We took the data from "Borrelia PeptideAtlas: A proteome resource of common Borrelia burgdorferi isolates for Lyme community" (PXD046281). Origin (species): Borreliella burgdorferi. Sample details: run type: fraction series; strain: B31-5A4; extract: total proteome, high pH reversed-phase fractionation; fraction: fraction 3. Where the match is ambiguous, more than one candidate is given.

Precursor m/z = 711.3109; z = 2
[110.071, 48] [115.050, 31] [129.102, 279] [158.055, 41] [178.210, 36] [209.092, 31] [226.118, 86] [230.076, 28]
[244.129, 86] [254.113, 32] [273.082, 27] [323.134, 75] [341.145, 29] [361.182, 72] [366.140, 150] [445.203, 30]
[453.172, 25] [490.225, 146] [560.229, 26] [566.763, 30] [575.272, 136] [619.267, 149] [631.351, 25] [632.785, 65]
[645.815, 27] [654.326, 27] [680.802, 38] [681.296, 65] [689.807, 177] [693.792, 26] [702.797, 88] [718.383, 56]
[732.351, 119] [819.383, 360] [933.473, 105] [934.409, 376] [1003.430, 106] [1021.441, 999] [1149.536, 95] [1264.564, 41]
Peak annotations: 361.182 y3, 490.225 y4, 619.267 y5, 732.351 y6, 819.383 y7, 934.409 y8, 1021.441 y9, 1149.536 y10, 575.272 y10²⁺, 1264.564 y11, 632.785 y11²⁺, 1003.430 y9-H2O, 566.763 y10-NH3²⁺, 244.129 internal-DK
Best candidate: (+42.01)-NDKSDSIEERGE picked at isotope +1
Est. probability: 60%
Not ruled out: (+42.01)-N(+0.98)DKSDSIEERGE 25%
The 1 Da shift has two readings: isotope or deamidation.